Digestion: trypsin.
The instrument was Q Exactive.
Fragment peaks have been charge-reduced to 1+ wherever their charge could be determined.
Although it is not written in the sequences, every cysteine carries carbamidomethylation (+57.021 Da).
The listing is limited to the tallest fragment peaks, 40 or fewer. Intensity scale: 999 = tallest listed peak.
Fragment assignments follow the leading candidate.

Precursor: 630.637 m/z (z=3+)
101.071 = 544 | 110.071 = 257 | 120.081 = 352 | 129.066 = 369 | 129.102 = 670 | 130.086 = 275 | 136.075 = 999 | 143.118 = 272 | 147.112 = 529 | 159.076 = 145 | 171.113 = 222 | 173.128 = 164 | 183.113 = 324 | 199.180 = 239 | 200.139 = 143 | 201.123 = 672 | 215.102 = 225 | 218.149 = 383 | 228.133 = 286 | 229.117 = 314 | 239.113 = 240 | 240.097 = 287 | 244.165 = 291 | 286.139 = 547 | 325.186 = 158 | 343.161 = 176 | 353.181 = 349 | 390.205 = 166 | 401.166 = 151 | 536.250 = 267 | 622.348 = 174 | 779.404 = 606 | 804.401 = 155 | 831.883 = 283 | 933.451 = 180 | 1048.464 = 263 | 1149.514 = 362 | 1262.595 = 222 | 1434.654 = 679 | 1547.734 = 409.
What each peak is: 147.112 y1 +K, 218.149 y2 +A, 804.401 y7, 933.451 y8 +E, 1048.464 y9 +D, 1149.514 y10 +T, 1262.595 y11 +L, 1434.654 y13 +GD, 1547.734 y14 +L, 831.883 y15^2 +D, 129.066 b2 +GA, 228.133 b3 +V, 343.161 b4 +D, 129.102 y1-H2O, 130.086 y1-NH3, 201.123 y2-NH3, 101.071 a2, 200.139 a3, 143.118 int. AV-CO, 171.113 int. AV, 215.102 int. VD, 229.117 int. DL, 286.139 int. AVD, 401.166 int. DLGD
Proposed peptide: GAVDLGDLTDEAEKEEAK
How sure: 0.99
PTMs: none; Molecular formula: C78H128N20O34; Backbone bonds with an ion: 11 of 17; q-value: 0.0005; Precursor neutral mass: 1888.889 Da